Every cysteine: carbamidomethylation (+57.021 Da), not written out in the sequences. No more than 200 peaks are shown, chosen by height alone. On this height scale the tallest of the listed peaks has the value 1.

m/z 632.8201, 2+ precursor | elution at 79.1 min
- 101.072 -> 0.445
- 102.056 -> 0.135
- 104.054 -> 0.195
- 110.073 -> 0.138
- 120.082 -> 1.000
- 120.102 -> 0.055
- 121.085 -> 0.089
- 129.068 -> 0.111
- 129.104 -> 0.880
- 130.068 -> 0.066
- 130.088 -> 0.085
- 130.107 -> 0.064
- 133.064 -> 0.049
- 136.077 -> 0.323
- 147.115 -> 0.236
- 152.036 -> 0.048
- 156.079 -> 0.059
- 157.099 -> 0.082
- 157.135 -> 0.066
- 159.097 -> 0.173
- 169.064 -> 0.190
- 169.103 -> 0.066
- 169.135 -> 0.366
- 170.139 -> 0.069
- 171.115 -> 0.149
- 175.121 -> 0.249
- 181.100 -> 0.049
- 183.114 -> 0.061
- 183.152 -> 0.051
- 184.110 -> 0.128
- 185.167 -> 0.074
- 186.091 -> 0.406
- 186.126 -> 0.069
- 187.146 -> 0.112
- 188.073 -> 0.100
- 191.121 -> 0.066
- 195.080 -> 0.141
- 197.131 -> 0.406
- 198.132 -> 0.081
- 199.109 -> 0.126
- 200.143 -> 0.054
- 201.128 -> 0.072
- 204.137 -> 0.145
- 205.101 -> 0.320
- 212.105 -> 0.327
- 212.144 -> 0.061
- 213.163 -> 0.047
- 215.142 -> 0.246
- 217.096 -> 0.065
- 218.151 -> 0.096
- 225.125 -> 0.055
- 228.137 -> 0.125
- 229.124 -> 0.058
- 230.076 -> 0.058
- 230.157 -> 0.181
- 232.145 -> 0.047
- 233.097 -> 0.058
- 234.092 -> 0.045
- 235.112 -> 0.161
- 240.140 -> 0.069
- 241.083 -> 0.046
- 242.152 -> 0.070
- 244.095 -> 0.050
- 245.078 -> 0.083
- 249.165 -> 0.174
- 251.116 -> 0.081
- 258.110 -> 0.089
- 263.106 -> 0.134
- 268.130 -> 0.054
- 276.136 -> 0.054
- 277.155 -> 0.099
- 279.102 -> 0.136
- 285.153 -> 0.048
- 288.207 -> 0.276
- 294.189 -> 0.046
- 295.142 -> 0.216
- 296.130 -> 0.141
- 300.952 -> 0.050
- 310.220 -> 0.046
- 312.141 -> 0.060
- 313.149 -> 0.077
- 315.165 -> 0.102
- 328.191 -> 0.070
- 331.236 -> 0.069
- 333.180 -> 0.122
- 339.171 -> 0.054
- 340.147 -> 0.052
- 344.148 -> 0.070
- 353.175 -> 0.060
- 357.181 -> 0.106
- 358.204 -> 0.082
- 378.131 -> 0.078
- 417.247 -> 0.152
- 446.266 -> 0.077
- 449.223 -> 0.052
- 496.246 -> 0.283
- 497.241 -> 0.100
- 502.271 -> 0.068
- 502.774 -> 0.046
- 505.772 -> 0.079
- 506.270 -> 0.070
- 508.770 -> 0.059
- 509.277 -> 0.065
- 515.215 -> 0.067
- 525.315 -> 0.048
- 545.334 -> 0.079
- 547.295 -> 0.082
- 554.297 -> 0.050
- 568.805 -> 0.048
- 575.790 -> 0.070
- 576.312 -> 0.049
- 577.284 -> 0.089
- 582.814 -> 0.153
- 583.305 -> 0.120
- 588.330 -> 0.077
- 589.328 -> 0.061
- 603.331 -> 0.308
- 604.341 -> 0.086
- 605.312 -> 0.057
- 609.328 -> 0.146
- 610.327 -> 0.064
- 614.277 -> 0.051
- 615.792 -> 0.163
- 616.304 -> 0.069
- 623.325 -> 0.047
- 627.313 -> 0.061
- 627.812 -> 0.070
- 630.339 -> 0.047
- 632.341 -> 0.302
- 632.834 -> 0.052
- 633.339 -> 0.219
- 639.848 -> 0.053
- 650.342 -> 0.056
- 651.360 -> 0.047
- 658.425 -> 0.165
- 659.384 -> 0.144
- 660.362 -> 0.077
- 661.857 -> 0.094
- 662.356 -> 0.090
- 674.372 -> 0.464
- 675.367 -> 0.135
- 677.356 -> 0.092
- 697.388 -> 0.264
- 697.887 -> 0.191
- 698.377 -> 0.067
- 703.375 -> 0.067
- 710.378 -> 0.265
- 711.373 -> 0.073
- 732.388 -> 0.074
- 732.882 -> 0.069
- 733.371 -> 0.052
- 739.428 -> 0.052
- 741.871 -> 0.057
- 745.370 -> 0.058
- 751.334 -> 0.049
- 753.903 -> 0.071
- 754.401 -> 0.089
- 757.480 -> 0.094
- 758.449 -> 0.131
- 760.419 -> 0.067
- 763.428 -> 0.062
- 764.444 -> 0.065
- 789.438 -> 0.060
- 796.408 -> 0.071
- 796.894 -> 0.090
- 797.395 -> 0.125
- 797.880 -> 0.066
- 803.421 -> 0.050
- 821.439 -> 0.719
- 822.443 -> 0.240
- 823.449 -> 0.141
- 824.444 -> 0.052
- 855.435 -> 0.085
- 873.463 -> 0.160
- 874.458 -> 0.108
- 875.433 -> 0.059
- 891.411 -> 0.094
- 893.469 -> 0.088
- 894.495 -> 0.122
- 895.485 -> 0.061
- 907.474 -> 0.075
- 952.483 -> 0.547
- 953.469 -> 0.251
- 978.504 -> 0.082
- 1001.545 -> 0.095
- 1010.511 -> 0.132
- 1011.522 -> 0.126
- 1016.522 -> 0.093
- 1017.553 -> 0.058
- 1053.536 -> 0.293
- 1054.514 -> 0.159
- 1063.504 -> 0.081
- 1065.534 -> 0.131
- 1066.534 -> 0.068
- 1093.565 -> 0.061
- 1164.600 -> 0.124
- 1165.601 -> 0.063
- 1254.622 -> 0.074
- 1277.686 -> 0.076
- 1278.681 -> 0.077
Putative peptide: NPTMFAWEIR
Est. probability: 99%
Calculated monoisotopic mass: 1263.6070 Da | Explained intensity: 24% | Cleavages seen: 9 of 9 | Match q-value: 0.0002 | Measured neutral mass: 1263.626 Da | Cleavage: one end was not made by the enzyme | Order not fixed by the main ion series: none
Peak labels: 102.056 is immonium E | 104.054 is immonium M | 120.082 is immonium F | 121.085 is immonium F isotope | 175.121 is y1 | 184.110 is a2 | 195.080 is b2-NH3 | 212.105 is b2 | 288.207 is y2 | 295.142 is b3-H2O | 296.130 is b3-NH3 | 313.149 is b3 | 417.247 is y3 | 575.790 is y9++ | 603.331 is y4 | 674.372 is y5 | 803.421 is y6-H2O | 821.439 is y6 | 822.443 is y6 isotope | 823.449 is y6 2nd isotope | 952.483 is y7 | 1053.536 is y8

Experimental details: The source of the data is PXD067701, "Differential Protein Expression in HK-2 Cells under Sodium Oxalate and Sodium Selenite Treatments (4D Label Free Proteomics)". The material is from Homo sapiens. The sample: strain: HK-2; material: cells; treatment: sodium oxalate. Proteolysis was carried out with trypsin. Which instrument and fragmentation? Q Exactive and HCD.